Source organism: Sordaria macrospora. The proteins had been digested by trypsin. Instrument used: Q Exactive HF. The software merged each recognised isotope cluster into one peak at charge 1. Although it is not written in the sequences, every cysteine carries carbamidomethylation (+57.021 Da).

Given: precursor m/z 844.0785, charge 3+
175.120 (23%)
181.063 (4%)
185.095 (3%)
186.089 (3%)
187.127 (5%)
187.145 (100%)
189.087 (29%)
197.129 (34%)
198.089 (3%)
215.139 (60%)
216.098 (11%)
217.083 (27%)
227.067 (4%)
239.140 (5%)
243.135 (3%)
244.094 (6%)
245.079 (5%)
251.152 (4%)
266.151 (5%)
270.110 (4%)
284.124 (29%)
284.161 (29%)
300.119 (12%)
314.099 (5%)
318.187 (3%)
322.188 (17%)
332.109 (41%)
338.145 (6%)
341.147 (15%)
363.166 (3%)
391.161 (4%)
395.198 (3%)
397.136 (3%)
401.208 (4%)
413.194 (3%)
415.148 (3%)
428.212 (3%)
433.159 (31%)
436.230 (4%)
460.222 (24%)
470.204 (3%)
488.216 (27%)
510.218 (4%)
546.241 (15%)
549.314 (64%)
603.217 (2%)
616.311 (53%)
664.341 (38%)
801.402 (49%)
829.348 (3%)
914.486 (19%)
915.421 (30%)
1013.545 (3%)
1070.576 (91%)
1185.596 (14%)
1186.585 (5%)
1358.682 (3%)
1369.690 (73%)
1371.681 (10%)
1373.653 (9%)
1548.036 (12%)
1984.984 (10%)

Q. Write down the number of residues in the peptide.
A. A total of 23 residues.

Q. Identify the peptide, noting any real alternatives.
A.
#1 ITSEDPGEGFKPSN[+0.9840]GVLHDLNFR, very high, 99%

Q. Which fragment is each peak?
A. 175.120 -> y1, 187.145 -> a2, 189.087 -> int TS, 197.129 -> b2-H2O, 215.139 -> b2, 217.083 -> int SE, 227.067 -> int ED-H2O, 244.094 -> int GEG, 245.079 -> int ED, 251.152 -> int LH, 270.110 -> int DPG, 284.124 -> int PGE, 284.161 -> b3-H2O, 300.119 -> int PSN[+0.9840], 314.099 -> int SED-H2O, 322.188 -> y2, 332.109 -> int SED, 341.147 -> int PGEG, 391.161 -> int GEGF, 401.208 -> y6++, 428.212 -> int KPSN[+0.9840], 433.159 -> int TSED, 436.230 -> y3, 488.216 -> int PGEGF, 546.241 -> b5, 549.314 -> y4, 616.311 -> int PGEGFK, 664.341 -> y5, 801.402 -> y6, 914.486 -> y7, 1013.545 -> y8, 1070.576 -> y9, 1185.596 -> y10, 1369.690 -> y12, 1984.984 -> y18

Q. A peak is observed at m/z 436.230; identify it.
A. m/z 436.230 represents y3, namely the last 3 residues (NFR), charge 1+.

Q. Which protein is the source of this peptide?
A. Biotin carboxylase (SMACR_09567, A0A8S8ZG96), residues 451 to 473.